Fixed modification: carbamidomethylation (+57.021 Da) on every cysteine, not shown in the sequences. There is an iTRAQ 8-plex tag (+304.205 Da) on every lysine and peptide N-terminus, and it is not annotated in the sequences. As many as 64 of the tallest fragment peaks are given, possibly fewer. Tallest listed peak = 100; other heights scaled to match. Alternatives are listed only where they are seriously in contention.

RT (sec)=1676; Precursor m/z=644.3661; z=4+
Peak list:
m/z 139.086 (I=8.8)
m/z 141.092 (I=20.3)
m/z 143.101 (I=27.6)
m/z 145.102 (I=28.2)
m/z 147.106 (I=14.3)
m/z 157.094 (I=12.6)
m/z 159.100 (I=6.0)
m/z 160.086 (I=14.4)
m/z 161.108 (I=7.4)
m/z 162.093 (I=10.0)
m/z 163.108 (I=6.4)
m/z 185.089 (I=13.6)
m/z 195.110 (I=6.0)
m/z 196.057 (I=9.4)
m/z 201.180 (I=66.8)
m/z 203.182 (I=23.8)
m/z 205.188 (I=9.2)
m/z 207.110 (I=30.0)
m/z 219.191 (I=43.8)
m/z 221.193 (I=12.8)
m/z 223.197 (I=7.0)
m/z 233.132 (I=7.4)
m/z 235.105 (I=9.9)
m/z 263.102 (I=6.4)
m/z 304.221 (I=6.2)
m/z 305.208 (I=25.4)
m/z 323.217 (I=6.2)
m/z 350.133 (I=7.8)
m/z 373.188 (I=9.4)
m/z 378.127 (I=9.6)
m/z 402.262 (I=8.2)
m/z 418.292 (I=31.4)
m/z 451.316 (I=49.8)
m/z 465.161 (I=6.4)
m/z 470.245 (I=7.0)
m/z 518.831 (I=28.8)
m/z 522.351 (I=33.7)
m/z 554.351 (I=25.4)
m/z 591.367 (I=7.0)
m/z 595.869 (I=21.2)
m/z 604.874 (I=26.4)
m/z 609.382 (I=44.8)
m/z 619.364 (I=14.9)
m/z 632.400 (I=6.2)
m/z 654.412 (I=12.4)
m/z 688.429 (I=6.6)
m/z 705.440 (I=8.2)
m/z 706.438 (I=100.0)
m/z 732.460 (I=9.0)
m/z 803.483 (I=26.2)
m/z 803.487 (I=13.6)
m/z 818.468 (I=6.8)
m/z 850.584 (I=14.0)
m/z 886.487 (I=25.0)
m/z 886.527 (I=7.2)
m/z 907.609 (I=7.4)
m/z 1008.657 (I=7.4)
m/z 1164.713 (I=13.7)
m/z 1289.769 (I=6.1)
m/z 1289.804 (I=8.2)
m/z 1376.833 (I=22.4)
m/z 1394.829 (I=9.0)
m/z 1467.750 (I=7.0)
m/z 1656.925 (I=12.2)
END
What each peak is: 451.316 [y1], 522.351 [y2], 609.382 [y3], 706.438 [y4], 803.487 [y5], 1467.750 [y11], 418.292 [b1], 850.584 [b2], 907.609 [b3], 518.831 [b4++], 554.351 [b5++], 604.874 [b6++], 654.412 [b7++], 1394.829 [b8], 1656.925 [b10], 886.487 [b11++], 591.367 [y3-H2O], 688.429 [y4-H2O], 595.869 [b6-H2O++], 1289.804 [b7-H2O], 1376.833 [b8-H2O], 157.094 [int(PS-CO)], 185.089 [int(PS)], 195.110 [int(PP)], 207.110 [int(SF-CO)], 235.105 [int(SF)], 263.102 [int(FD)], 350.133 [int(SFD)], 378.127 [int(FDD)], 465.161 [int(SFDD)], 619.364 [int(KGE)], 305.208 [cleaved tag]
Putative peptide: LKGEATVSFDDPPSAK
Probability: 99%
Other candidates: none
Modified residues: only the fixed ones
Chemical formula: C94[13C]21H188N27[15N]3O35
Calculated monoisotopic mass: 2573.4469 Da
Mass error: -4.5 ppm
Explained intensity: 59%
Bonds covered: 14 of 15
Measured neutral mass: 2573.435 Da

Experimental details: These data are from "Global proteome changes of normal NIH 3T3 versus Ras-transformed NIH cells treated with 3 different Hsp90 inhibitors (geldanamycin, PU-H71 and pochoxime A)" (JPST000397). organism=Mus musculus. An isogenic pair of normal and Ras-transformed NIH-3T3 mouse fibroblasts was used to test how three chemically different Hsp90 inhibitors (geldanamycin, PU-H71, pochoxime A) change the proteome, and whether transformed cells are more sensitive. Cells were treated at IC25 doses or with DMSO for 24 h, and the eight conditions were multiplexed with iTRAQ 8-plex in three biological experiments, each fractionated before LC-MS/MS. Sample details: material: cultured fibroblast cells; time: 24 h treatment; medium: DMEM with 10% fetal bovine serum; mixed in run: normal NIH-3T3 and Ras-transformed NIH-3T3 cells treated with vehicle (DMSO), geldanamycin, PU-H71 or pochoxime A. Digestion protease: trypsin. These spectra were measured on TripleTOF 5600.